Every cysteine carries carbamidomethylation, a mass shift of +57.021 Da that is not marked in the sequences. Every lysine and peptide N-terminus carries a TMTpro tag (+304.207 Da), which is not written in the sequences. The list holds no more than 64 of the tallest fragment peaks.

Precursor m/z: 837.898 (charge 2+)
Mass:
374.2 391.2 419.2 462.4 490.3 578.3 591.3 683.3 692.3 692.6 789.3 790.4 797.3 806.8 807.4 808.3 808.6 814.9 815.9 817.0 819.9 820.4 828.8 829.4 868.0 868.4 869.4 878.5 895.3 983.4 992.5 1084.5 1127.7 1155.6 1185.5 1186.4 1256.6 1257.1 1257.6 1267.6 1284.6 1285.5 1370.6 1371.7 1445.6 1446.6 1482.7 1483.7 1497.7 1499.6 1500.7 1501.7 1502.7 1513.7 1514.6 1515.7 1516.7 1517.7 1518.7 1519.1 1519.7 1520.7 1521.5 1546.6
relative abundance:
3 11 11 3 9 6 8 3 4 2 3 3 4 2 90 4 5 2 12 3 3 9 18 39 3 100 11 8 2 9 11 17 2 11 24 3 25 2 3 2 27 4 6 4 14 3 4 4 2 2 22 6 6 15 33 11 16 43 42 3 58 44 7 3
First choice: NATTDANYESER [99%]
PTMs: only the fixed ones | Chemical formula: C62[13C]7H108N18[15N]2O28 | Share of listed intensity explained: 53% | Source protein: Mycothiol-dependent maleylpyruvate isomerase metal-binding domain-containing protein (KY5_3651c, A0A291QAF0) | Location: 2-13 | Organism: Streptomyces formicae | Order taken from the database: none
Assignments: y3 391.2; y5 683.3; y6 797.3; y7 868.4; y8 983.4; y9 1084.5; y10 1185.5; y11 1256.6; b1 419.2; b2 490.3; b3 591.3; b4 692.3; b5 807.4; b6 878.5; b7 992.5; b8 1155.6; b9 1284.6; b10 1371.7; b11 1500.7; y3-NH3 374.2; b5-H2O 789.3; b9-NH3 1267.6; b11-H2O 1482.7; a2 462.4; precursor-H2O²⁺ 828.8; b5 iso1 808.3; y7 iso1 869.4; y10 iso1 1186.4; b9 iso1 1285.5; b11 iso1 1501.7

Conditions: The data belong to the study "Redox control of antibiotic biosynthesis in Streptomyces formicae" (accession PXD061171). The sample originates from Streptomyces formicae. Sample conditions: material: whole-cell biomass; medium: SFM agar; time: 5 days growth. Proteolysis was carried out with trypsin. The peptide ions were fragmented by CID; the mass spectrometer was Orbitrap Eclipse. Fragment masses are of low resolution, good to about 0.5 m/z.